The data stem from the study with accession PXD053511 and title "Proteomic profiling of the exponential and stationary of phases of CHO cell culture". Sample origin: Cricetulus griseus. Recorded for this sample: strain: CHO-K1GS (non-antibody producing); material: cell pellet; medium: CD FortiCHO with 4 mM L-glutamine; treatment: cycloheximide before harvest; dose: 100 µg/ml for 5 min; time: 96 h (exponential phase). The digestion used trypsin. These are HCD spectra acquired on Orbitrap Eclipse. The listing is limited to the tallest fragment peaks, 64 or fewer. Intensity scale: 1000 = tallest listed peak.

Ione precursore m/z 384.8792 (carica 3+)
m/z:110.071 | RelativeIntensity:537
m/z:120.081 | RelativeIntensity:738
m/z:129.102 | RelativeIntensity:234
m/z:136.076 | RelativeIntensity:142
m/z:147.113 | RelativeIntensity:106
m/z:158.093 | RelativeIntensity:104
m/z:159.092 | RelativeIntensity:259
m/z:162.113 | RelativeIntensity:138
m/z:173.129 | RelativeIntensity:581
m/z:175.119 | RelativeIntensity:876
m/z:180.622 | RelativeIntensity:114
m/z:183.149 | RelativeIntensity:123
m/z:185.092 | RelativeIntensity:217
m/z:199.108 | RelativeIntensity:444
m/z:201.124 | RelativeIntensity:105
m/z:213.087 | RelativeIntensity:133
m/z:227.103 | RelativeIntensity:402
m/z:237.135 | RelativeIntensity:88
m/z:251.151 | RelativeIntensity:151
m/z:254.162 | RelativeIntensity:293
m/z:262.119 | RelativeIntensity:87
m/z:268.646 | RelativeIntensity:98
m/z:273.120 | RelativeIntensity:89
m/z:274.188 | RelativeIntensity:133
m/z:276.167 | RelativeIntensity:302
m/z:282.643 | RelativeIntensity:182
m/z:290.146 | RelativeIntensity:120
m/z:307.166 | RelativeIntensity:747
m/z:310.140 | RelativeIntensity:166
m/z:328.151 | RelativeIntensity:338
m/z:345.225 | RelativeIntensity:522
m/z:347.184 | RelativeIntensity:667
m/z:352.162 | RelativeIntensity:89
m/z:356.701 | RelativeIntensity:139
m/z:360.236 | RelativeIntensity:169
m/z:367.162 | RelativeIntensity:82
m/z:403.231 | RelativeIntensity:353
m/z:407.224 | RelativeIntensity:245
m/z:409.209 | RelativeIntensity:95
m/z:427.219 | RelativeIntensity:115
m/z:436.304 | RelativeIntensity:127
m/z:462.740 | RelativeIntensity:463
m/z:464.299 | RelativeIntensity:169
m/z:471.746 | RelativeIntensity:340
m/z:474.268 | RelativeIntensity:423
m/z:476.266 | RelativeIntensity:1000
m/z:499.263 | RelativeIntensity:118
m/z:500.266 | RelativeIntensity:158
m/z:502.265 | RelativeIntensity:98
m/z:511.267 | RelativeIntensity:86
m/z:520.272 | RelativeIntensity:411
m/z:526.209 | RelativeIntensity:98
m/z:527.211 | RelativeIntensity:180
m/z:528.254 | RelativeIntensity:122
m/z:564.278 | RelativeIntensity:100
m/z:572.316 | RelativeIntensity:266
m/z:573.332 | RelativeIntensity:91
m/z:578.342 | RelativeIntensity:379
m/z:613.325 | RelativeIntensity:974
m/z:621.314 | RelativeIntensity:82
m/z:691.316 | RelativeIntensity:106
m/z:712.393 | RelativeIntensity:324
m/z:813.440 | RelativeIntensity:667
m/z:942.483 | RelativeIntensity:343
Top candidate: LPETVHMAVR [99%]
Precursor error: +3.2 ppm | Backbone bonds with an ion: 9 of 9 | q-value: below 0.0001 | Observed mass: 1151.616 Da | Order not fixed by the main ion series: none
Annotated peaks:
y4: 476.266
y5: 613.325
y1: 175.119
y5²⁺: 307.166
y7: 813.440
y9³⁺: 347.184
internal TV-CO: 173.129
immonium H: 110.071
y3: 345.225
y8-H2O²⁺: 462.740
internal PE-CO: 199.108
y9²⁺: 520.272
internal PE: 227.103
y8: 942.483
y8²⁺: 471.746
internal PET: 328.151
y6: 712.393
y7²⁺: 407.224
internal PET-H2O: 310.140
y6²⁺: 356.701
y2: 274.188
a2: 183.149
internal PETV: 427.219
internal TV: 201.124
y1-NH3: 158.093
internal PETVH: 564.278
internal VH: 237.135
y9-H2O²⁺: 511.267